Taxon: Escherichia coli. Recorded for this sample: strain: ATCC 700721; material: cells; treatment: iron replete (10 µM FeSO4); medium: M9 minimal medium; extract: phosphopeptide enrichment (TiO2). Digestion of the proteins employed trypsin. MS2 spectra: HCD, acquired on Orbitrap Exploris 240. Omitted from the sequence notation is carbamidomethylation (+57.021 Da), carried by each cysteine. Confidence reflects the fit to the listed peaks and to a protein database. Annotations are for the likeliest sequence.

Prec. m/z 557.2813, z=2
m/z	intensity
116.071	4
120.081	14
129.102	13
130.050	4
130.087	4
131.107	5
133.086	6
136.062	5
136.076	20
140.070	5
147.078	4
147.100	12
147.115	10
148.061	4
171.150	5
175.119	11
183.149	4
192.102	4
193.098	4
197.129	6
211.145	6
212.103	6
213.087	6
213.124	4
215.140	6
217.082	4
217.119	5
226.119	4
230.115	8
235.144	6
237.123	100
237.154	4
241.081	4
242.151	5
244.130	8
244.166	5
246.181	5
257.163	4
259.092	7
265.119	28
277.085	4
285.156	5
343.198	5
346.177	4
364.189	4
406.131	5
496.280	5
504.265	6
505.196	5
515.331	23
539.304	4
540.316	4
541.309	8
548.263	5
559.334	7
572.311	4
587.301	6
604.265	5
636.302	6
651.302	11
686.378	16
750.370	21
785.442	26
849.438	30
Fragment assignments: 129.10 -> y1-18 | 130.09 -> y1-17 | 136.08 -> imm. Y | 147.12 -> y1 | 237.12 -> a2 | 241.08 -> int(EE-18) | 246.18 -> y2 | 259.09 -> int(EE) | 265.12 -> b2 | 277.09 -> int(M(ox)E) | 346.18 -> b3-18 | 364.19 -> b3 | 406.13 -> int(M(ox)EE) | 504.27 -> y4 | 505.20 -> int(VM(ox)EE) | 587.30 -> y5-64 | 651.30 -> y5 | 750.37 -> y6 | 785.44 -> y7-64 | 849.44 -> y7
Sequence: TYVVM(ox)EEVK
Posterior probability: 99%
Monoisotopic mass: 1112.5424 Da; Bond coverage: 6 of 8; From protein: Leucine-responsive regulatory protein (lrp, P0ACJ2); Organism: Escherichia coli; Measured neutral mass: 1112.548 Da